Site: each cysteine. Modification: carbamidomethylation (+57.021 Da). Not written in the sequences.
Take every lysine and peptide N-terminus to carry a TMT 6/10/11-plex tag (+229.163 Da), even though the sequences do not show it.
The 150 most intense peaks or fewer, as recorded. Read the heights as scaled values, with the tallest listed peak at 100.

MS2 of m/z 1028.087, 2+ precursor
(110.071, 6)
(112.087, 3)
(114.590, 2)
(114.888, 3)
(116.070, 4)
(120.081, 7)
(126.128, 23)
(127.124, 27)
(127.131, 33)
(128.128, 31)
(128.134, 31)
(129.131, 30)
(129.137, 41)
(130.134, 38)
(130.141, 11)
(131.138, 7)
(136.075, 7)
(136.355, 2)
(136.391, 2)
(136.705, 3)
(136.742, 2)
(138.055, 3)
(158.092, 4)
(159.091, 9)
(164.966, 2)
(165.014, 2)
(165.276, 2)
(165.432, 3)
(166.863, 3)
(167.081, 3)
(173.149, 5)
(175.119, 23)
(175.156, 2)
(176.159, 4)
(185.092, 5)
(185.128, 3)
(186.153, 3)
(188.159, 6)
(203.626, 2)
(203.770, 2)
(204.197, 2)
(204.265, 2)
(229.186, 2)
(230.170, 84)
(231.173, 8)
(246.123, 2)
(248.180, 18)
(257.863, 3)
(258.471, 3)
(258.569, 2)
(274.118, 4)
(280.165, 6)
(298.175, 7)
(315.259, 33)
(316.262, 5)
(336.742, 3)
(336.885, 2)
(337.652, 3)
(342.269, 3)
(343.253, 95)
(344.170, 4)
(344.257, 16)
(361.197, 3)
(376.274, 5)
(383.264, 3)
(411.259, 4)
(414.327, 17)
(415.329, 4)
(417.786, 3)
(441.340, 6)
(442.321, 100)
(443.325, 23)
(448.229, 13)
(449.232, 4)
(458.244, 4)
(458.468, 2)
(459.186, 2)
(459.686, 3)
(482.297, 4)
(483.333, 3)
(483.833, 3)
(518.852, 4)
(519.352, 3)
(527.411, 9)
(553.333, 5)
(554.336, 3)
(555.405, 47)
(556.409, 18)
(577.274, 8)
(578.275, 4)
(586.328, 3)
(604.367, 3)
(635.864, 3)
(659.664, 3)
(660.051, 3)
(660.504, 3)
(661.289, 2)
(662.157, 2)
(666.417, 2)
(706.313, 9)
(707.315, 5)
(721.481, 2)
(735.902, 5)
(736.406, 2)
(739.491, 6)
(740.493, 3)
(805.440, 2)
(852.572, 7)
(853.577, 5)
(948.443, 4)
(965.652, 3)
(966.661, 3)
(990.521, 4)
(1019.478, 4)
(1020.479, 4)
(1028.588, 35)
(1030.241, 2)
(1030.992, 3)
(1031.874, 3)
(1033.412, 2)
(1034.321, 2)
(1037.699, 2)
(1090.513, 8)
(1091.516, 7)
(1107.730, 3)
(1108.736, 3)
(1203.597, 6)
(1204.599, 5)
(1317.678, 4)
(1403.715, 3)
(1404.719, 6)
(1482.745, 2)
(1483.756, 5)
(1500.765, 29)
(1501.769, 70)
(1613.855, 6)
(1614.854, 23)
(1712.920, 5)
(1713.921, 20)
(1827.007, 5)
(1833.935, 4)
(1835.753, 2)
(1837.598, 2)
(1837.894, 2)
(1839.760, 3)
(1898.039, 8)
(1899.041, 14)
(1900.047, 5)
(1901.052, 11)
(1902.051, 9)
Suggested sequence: LVLPSLLAALEEESWR (confidence 0.99)
Molecular formula: C92[13C]4H156N21[15N]O27; Intensity explained: 69%; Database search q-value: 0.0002; Source protein: Stalled ribosome sensor GCN1 (Gcn1, E9PVA8); Location: 1497-1512; Organism: Mus musculus; Neutral mass: 2054.159 Da
What each peak is: 175.119 = y1, 361.197 = y2, 448.229 = y3, 577.274 = y4, 706.313 = y5, 948.443 = y7, 1019.478 = y8, 1090.513 = y9, 1203.597 = y10, 1403.715 = y12, 1500.765 = y13, 1613.855 = y14, 1712.920 = y15, 343.253 = b1, 442.321 = b2, 555.405 = b3, 739.491 = b5, 852.572 = b6, 965.652 = b7, 1107.730 = b9, 158.092 = y1-NH3, 344.170 = y2-NH3, 1482.745 = y13-H2O, 721.481 = b5-H2O, 315.259 = a1, 414.327 = a2, 527.411 = a3, 167.081 = internal PS-H2O, 185.092 = internal PS, 185.128 = internal LA, 246.123 = internal SW-CO, 274.118 = internal SW, 280.165 = internal LPS-H2O, 298.175 = internal LPS, 411.259 = internal LPSL, 482.297 = internal PSLLA, 553.333 = internal PSLLAA, 112.087 = R-NH3 immonium, 159.091 = W immonium, 230.170 = whole tag, 126.128 = reporter, 127.124 = reporter, 127.131 = reporter, 128.128 = reporter, 128.134 = reporter, 129.131 = reporter, 129.137 = reporter, 130.134 = reporter, 130.141 = reporter, 131.138 = reporter, 231.173 = whole tag 13C, 316.262 = a1 13C, 344.257 = b1 13C, 415.329 = a2 13C, 443.325 = b2 13C, 449.232 = y3 13C, 554.336 = internal PSLLAA 13C, 556.409 = b3 13C, 578.275 = y4 13C, 707.315 = y5 13C, 740.493 = b5 13C, 853.577 = b6 13C, 966.661 = b7 13C, 1020.479 = y8 13C, 1091.516 = y9 13C, 1108.736 = b9 13C, 1204.599 = y10 13C

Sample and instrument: Taxonomy: Mus musculus. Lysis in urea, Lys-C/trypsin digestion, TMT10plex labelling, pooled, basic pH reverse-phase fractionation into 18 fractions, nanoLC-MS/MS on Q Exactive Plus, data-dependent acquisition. The protease here was trypsin. The data were collected using HCD fragmentation.